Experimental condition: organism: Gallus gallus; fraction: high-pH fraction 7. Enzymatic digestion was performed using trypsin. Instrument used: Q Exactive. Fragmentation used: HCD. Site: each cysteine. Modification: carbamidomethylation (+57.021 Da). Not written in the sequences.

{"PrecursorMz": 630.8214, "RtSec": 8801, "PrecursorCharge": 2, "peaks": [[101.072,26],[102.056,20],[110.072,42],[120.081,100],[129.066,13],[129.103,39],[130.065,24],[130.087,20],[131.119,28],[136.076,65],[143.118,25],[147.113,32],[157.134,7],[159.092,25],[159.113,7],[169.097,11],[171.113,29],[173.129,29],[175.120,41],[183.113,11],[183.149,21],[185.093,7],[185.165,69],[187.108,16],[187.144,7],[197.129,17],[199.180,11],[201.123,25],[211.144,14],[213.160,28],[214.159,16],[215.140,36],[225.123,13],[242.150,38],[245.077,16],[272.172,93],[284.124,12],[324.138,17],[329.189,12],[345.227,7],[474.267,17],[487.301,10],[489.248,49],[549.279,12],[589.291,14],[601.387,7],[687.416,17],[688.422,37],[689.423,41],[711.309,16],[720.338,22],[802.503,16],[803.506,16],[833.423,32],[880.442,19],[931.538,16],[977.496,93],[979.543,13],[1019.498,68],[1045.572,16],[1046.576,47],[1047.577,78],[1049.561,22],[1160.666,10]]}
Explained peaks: {"y1 +R": 175.120, "y3 +GL": 345.227, "y4 +E": 474.267, "y5 +D": 589.291, "y6 +M": 720.338, "y7 +L": 833.423, "y8 +W": 1019.498, "b2 +LQ": 242.150, "b2-NH3": 225.123, "a2": 214.159, "imm. Q": 101.072, "imm. E": 102.056, "imm. W": 159.092}
Possible identities: {"LQWLMDEGLR": "very high"}
Mods: none; Calculated mass: 1259.6332 Da; Matched intensity: 19%; Protein: Aminopeptidase (ERAP1, A0A1L1RVF4); Taxon: Gallus gallus